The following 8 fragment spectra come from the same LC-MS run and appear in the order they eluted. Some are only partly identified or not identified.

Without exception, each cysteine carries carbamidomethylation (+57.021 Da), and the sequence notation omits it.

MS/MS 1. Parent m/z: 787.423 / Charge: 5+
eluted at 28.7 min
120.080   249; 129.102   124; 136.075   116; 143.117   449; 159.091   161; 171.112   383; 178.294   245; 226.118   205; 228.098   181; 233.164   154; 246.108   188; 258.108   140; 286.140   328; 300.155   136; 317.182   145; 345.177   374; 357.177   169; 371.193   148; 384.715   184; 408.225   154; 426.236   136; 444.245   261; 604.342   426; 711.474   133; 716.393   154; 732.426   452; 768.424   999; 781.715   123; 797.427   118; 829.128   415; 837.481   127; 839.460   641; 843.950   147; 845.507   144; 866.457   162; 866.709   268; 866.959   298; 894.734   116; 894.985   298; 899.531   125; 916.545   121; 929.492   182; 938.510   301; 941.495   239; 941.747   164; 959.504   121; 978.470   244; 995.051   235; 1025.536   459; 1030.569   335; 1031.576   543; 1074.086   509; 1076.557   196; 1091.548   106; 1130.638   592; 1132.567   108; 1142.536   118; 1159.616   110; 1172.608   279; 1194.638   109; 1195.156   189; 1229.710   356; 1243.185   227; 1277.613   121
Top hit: VADALANAAGHLDDLPGALSALSDLHAHKLRVDPVNFK as its M+1 isotope
Conf.: 90%
Peak annotations:
| m/z | ion |
|---|---|
| 120.08 | imm. F |
| 129.10 | y1-H2O |
| 143.12 | a2 |
| 171.11 | b2 |
| 226.12 | int PGA |
| 258.11 | int ADA |
| 286.14 | b3 |
| 300.16 | int DAL |
| 357.18 | b4 |
| 371.19 | int ADAL |
| 408.23 | y3 |
| 426.24 | int PGALS |
| 604.34 | y5 |
| 716.39 | y19+++ |
| 829.13 | y23+++ |
| 837.48 | y14++ |
| 894.99 | y15++ |
| 938.51 | y16++ |
| 995.05 | y17++ |
| 1030.57 | y18++ |
| 1074.09 | y19++ |
| 1130.64 | y20++ |
| 1243.19 | y23++ |

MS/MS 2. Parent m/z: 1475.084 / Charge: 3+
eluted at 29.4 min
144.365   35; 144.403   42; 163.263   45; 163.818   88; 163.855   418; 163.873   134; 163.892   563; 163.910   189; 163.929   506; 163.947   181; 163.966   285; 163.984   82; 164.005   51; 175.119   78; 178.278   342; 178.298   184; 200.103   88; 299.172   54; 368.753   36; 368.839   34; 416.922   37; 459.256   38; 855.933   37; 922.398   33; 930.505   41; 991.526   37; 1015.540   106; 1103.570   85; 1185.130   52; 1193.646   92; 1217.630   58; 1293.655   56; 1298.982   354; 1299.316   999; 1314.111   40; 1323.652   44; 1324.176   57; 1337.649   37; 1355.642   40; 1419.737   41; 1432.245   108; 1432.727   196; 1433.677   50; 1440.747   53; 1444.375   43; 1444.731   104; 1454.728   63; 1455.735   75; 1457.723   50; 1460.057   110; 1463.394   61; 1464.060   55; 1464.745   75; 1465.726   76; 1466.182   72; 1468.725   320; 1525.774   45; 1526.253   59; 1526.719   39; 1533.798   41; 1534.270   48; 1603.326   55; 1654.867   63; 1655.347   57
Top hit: AQVLDCGLQEQLWPHMESLRPRPSVYIPEFIAANQTAR as its M+2 isotope
Conf.: 90%
Protein's organism: Mus musculus
Peak annotations:
| m/z | ion |
|---|---|
| 175.12 | y1 |
| 200.10 | b2 |
| 299.17 | b3 |
| 991.53 | y9 |
| 1015.54 | y18++ |
| 1103.57 | y10-NH3 |
| 1185.13 | y21-NH3++ |
| 1193.65 | y21++ |
| 1217.63 | y11 |
| 1337.65 | b12-H2O |
| 1355.64 | b12 |
| 1432.25 | y25-NH3++ |
| 1440.75 | y25++ |
| 1455.74 | b25-H2O++ |
| 1464.75 | b25++ |
| 1468.73 | precursor-NH3+++ |
| 1533.80 | y26++ |

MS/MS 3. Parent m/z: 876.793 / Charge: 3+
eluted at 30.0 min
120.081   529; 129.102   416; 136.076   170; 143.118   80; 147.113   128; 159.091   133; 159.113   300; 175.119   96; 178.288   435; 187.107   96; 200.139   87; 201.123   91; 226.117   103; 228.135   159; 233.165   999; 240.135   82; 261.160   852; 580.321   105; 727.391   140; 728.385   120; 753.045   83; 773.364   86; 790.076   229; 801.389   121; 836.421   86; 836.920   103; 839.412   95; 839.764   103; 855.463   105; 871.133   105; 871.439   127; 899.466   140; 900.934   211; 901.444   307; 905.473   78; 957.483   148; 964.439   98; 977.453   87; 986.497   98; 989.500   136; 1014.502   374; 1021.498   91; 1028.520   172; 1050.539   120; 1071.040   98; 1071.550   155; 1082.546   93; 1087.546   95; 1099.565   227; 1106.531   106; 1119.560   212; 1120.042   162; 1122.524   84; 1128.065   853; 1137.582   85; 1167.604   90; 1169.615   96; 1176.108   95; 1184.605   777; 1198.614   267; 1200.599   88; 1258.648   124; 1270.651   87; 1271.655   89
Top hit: LFIGGLNTETN(deam)EKALEAVFGKYGR
Conf.: 70%
Peak annotations:
| m/z | ion |
|---|---|
| 120.08 | imm. F |
| 136.08 | imm. Y |
| 175.12 | y1 |
| 200.14 | int KA |
| 228.14 | int LN |
| 233.17 | a2 |
| 261.16 | b2 |
| 580.32 | y5 |
| 727.39 | y6 |
| 790.08 | y22+++ |
| 957.48 | y17++ |
| 1014.50 | y18++ |
| 1071.04 | y19++ |
| 1071.55 | y19++ M+1 |
| 1099.57 | y20++ |
| 1119.56 | y21-NH3++ |
| 1128.07 | y21++ |
| 1176.11 | y22-NH3++ |
| 1184.61 | y22++ |

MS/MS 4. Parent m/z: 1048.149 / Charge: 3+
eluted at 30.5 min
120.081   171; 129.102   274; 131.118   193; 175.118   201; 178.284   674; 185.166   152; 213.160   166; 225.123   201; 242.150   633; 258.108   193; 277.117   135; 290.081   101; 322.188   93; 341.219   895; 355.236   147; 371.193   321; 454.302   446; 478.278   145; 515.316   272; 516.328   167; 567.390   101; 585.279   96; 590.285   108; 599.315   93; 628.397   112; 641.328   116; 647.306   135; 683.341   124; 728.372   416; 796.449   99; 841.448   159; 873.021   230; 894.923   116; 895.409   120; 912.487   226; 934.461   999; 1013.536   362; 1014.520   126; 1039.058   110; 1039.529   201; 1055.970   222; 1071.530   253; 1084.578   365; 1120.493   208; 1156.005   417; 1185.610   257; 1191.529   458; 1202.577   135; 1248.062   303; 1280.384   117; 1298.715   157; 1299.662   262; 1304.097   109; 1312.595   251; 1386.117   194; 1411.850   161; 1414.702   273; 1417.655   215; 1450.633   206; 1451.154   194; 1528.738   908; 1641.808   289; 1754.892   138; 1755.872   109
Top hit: LQEFELAAECYEQLSQMHPELEQYR as its M+1 isotope
Conf.: 99%
Peak annotations:
| m/z | ion |
|---|---|
| 120.08 | imm. F |
| 175.12 | y1 |
| 225.12 | b2-NH3 |
| 242.15 | b2 |
| 371.19 | b3 |
| 647.31 | b5 |
| 934.46 | y7 |
| 1055.97 | y16++ |
| 1071.53 | y8 |
| 1120.49 | y17++ |
| 1156.01 | y18++ |
| 1191.53 | b10 |
| 1202.58 | y9 |
| 1248.06 | y20++ |
| 1304.10 | y21-NH3++ |
| 1312.60 | y21++ |
| 1386.12 | y22++ |
| 1417.66 | y11 |
| 1450.63 | y23++ |

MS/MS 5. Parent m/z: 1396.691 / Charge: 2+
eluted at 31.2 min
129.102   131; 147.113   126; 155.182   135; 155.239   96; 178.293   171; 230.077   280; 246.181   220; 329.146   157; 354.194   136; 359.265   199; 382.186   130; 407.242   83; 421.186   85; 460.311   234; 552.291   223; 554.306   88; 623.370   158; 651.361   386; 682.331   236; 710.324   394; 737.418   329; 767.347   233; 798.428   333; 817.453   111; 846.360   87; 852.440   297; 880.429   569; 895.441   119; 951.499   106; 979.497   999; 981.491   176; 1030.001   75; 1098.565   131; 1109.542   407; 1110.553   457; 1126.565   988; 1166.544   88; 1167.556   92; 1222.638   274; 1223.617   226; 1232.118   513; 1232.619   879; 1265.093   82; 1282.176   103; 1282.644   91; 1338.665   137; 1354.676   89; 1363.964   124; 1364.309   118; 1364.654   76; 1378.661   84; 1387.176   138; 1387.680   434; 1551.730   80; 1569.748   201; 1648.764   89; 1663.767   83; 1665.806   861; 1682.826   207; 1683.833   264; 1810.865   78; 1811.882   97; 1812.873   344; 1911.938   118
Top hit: DNVPFHGLVFPCSVLGAEDNYTLVK as its M+1 isotope
Conf.: 99%
Protein's organism: Mus musculus
Peak annotations:
| m/z | ion |
|---|---|
| 129.10 | y1-H2O |
| 147.11 | y1 |
| 230.08 | b2 |
| 246.18 | y2 |
| 329.15 | b3 |
| 359.27 | y3 |
| 382.19 | int PFH |
| 407.24 | int HGLV |
| 460.31 | y4 |
| 552.29 | int PFHGL |
| 623.37 | y5 |
| 651.36 | int PFHGLV |
| 682.33 | a6 |
| 710.32 | b6 |
| 737.42 | y6 |
| 767.35 | b7 |
| 852.44 | y7 |
| 880.43 | b8 |
| 951.50 | a9 |
| 979.50 | b9 |
| 981.49 | y8 |
| 1098.57 | a10 |
| 1109.54 | y10 |
| 1110.55 | y10 M+1 |
| 1126.57 | b10 |
| 1166.54 | b21++ |
| 1222.64 | y11 |
| 1223.62 | b11 |
| 1232.12 | y22++ |
| 1232.62 | y22++ M+1 |
| 1265.09 | b23-NH3++ |
| 1338.67 | y24++ |
| 1387.18 | precursor-H2O++ |
| 1387.68 | precursor-NH3++ |
| 1551.73 | b14-H2O |
| 1569.75 | b14 |
| 1648.76 | y15-NH3 |
| 1665.81 | y15 |
| 1682.83 | b15 |
| 1683.83 | b15 M+1 |
| 1810.87 | b17 |
| 1811.88 | b17 M+1 |
| 1812.87 | y16 |
| 1911.94 | y17 |

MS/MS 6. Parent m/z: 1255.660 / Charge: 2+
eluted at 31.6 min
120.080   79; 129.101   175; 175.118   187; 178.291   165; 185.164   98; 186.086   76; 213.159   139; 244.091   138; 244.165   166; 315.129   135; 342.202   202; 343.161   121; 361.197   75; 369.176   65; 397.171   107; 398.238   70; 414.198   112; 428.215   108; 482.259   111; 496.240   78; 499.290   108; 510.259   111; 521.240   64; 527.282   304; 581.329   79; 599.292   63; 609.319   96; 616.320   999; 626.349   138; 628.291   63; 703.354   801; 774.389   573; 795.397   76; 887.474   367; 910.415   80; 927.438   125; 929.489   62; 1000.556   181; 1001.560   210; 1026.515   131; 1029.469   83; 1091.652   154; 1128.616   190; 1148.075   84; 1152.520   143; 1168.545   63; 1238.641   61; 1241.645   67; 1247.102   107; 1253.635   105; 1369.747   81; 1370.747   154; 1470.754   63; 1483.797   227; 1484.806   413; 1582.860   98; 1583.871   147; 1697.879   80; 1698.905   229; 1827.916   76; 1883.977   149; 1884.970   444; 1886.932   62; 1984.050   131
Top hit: VLANEVGEDVNIQQLLASPGTWR as its M+1 isotope
Conf.: 98%
Protein's organism: Mus musculus
Peak annotations:
| m/z | ion |
|---|---|
| 175.12 | y1 |
| 185.16 | a2 |
| 186.09 | int AN |
| 213.16 | b2 |
| 244.09 | int NE |
| 315.13 | int ANE |
| 343.16 | int NEV |
| 361.20 | y2 |
| 398.24 | b4 |
| 414.20 | int ANEV |
| 428.22 | int LANE |
| 499.29 | a5 |
| 510.26 | b5-NH3 |
| 527.28 | b5 |
| 599.29 | y5-NH3 |
| 609.32 | b6-NH3 |
| 616.32 | y5 |
| 626.35 | b6 |
| 703.35 | y6 |
| 774.39 | y7 |
| 795.40 | b8-NH3 |
| 887.47 | y8 |
| 910.42 | b9-NH3 |
| 927.44 | b9 |
| 1000.56 | y9 |
| 1001.56 | y9 M+1 |
| 1026.52 | b10 |
| 1128.62 | y10 |
| 1253.64 | b12 |
| 1369.75 | y12 |
| 1370.75 | y12 M+1 |
| 1483.80 | y13 |
| 1484.81 | y13 M+1 |
| 1582.86 | y14 |
| 1583.87 | y14 M+1 |
| 1697.88 | y15 |
| 1883.98 | y17 |
| 1884.97 | y17 M+1 |

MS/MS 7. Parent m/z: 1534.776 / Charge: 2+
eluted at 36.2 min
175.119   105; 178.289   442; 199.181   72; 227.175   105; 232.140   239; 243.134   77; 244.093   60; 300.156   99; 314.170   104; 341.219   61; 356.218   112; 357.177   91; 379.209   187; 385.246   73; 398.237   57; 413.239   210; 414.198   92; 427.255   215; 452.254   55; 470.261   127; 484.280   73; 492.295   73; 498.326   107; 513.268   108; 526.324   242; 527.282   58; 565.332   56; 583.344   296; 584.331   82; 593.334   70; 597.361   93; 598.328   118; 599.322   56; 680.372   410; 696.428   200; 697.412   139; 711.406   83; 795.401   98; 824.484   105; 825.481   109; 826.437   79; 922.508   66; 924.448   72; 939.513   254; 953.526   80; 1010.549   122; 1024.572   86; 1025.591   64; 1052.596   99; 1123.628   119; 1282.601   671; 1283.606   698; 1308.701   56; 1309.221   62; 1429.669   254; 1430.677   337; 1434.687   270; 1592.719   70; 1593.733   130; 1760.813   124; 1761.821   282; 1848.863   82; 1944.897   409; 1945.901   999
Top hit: ILEAVGLQDIAPSPAYFPNFEDSTLFGR as its M+1 isotope
Conf.: 98%
Protein's organism: Mus musculus
Peak annotations:
| m/z | ion |
|---|---|
| 175.12 | y1 |
| 199.18 | a2 |
| 227.18 | b2 |
| 232.14 | y2 |
| 243.13 | int LE |
| 244.09 | int QD |
| 300.16 | int EAV |
| 314.17 | int LEA |
| 341.22 | int AVGL |
| 356.22 | b3 |
| 357.18 | int LQD |
| 379.21 | y3 |
| 398.24 | int VGLQ |
| 413.24 | int LEAV |
| 414.20 | int GLQD |
| 427.26 | b4 |
| 470.26 | int LQDI |
| 492.30 | y4 |
| 498.33 | a5 |
| 526.32 | b5 |
| 565.33 | b6-H2O |
| 583.34 | b6 |
| 593.33 | y5 |
| 680.37 | y6 |
| 696.43 | b7 |
| 795.40 | y7 |
| 824.48 | b8 |
| 825.48 | b8 M+1 |
| 924.45 | y8 |
| 939.51 | b9 |
| 1052.60 | b10 |
| 1123.63 | b11 |
| 1282.60 | y11 |
| 1283.61 | y11 M+1 |
| 1429.67 | y12 |
| 1430.68 | y12 M+1 |
| 1592.72 | y13 |
| 1593.73 | y13 M+1 |
| 1760.81 | y15 |
| 1761.82 | y15 M+1 |
| 1944.90 | y17 |
| 1945.90 | y17 M+1 |

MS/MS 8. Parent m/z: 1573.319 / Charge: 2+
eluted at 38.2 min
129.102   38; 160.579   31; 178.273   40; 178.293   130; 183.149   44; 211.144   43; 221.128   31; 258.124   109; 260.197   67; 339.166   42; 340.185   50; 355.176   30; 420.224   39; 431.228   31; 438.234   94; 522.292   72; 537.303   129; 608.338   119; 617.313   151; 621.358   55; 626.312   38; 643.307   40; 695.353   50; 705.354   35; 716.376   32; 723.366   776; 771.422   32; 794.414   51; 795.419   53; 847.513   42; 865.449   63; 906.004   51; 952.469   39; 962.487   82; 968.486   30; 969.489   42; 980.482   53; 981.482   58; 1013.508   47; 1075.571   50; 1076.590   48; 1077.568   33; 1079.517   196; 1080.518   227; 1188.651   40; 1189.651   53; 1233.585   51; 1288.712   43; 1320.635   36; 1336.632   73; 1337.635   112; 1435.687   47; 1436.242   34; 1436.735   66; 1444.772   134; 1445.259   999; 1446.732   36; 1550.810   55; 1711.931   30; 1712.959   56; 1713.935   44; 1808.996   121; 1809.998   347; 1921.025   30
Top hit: AWPPGSVVADPMQPPPIAEEIDLLVFDLK as its M+1 isotope
Conf.: 85%
Protein's organism: Mus musculus
Peak annotations:
| m/z | ion |
|---|---|
| 129.10 | y1-H2O |
| 258.12 | b2 |
| 260.20 | y2 |
| 355.18 | b3 |
| 522.29 | y4 |
| 621.36 | y5 |
| 695.35 | b7 |
| 794.41 | b8 |
| 795.42 | b8 M+1 |
| 865.45 | b9 |
| 980.48 | b10 |
| 981.48 | b10 M+1 |
| 1336.63 | b13 |
| 1337.64 | b13 M+1 |
| 1711.93 | y15 |
| 1809.00 | y16 |
| 1810.00 | y16 M+1 |

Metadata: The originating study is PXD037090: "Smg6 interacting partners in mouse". Species: Mus musculus. Sample details: material: chromatoid body from testis; genotype: Smg6 germ-cell conditional knockout (Ngn3-Cre); extract: DDX4 immunoprecipitation (chromatoid body isolation). Peptides were produced with trypsin as the protease. Recorded with HCD fragmentation (instrument: LTQ Orbitrap Elite).